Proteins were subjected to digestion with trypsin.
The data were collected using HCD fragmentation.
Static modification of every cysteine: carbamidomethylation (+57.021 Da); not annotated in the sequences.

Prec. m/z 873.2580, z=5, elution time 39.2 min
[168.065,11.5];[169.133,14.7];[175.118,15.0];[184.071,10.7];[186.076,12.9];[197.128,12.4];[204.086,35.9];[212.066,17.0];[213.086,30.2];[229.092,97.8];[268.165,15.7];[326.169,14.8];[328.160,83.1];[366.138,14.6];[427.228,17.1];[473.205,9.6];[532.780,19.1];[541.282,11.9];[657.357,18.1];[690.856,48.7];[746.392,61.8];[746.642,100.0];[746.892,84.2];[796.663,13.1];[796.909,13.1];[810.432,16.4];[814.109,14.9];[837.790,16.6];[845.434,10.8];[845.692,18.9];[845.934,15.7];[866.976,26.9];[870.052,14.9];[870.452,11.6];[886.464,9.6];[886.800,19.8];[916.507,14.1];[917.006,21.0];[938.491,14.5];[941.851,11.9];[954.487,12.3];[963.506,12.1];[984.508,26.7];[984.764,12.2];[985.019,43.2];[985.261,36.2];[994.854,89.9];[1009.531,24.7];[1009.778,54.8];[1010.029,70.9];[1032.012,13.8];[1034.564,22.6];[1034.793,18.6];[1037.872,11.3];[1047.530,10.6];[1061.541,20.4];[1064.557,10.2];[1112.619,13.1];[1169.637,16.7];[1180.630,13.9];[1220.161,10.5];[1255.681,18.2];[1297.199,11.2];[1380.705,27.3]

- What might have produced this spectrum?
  {"NNVVSVNKEPVAEPDIM[Oxidation]ATNGVVHVITNVLQPPANRPQER": "very high, 99%"}

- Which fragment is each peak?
  175.118 (y1), 870.452 (y7), 1064.557 (y9), 532.780 (y9(2+)), 810.432 (y14(2+)), 866.976 (y15(2+)), 916.507 (y16(2+)), 1034.564 (y18(2+)), 1112.619 (y20(2+)), 1169.637 (y21(2+)), 1220.161 (y22(2+)), 1255.681 (y23(2+)), 886.464 (y24(3+)), 994.854 (y27(3+)), 1037.872 (y28(3+)), 1061.541 (y29(3+)), 229.092 (b2), 328.160 (b3), 427.228 (b4), 984.508 (b9), 541.282 (b10(2+)), 1180.630 (b11), 1380.705 (b13), 690.856 (b13(2+)), 1047.530 (y9-NH3), 212.066 (b2-NH3), 169.133 (internal PV-CO), 197.128 (internal PV), 213.086 (internal PD), 268.165 (internal PVA), 326.169 (internal EPV), 473.205 (internal PDIM[Oxidation]), 886.800 (y24(3+) iso1), 917.006 (y16(2+) iso1)

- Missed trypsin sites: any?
  Number missed: 1, directly after K8.